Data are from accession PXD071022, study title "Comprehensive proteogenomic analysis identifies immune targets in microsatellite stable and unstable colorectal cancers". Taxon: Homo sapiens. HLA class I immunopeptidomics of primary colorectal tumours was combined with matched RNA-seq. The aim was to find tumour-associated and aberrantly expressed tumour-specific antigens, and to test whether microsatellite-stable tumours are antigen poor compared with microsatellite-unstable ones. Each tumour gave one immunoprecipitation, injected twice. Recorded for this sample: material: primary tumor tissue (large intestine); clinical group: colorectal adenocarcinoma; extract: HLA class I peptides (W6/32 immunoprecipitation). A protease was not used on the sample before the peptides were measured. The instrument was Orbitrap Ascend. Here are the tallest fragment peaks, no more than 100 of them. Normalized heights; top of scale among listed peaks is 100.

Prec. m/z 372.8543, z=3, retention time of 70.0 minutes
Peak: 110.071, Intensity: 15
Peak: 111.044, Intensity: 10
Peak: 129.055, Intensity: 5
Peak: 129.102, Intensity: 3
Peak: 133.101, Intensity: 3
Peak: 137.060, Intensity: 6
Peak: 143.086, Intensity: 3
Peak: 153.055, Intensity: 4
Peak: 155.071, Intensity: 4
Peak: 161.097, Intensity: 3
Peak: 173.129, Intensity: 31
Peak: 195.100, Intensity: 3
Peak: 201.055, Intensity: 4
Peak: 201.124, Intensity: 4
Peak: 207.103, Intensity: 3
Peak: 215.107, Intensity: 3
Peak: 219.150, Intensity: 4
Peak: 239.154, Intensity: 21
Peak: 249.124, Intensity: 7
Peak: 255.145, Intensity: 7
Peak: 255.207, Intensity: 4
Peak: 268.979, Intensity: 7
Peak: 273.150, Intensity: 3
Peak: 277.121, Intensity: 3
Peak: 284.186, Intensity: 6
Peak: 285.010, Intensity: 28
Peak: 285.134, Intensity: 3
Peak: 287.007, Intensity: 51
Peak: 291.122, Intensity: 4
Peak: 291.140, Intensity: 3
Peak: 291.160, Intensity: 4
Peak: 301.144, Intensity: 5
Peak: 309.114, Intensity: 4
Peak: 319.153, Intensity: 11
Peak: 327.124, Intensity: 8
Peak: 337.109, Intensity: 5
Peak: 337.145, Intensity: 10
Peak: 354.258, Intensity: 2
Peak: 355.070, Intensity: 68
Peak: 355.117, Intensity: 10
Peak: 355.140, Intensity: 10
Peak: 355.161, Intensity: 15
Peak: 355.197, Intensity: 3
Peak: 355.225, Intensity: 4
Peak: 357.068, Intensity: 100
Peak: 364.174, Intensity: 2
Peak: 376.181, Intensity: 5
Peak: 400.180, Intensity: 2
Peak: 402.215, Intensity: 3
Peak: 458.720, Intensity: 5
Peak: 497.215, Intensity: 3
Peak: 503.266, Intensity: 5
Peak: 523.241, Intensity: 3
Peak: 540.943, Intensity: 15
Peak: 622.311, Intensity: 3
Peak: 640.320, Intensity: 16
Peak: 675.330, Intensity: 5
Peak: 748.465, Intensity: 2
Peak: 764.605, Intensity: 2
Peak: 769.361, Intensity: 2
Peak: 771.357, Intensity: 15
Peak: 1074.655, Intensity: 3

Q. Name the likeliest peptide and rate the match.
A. TVFEHTFHV (confidence 99%)

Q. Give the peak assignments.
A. 110.071 is imm(H), 173.129 is a2, 201.124 is b2, 255.145 is y2, 376.181 is y6-H2O++, 402.215 is y3, 458.720 is y7++, 503.266 is y4, 622.311 is y5-H2O, 640.320 is y5, 769.361 is y6

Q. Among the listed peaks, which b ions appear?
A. b2.

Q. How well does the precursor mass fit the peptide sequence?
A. Against the calculated m/z of 372.8539, the error is +1.0 ppm.

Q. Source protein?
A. Glycine--tRNA ligase (GARS1, P41250), residues 587 to 595.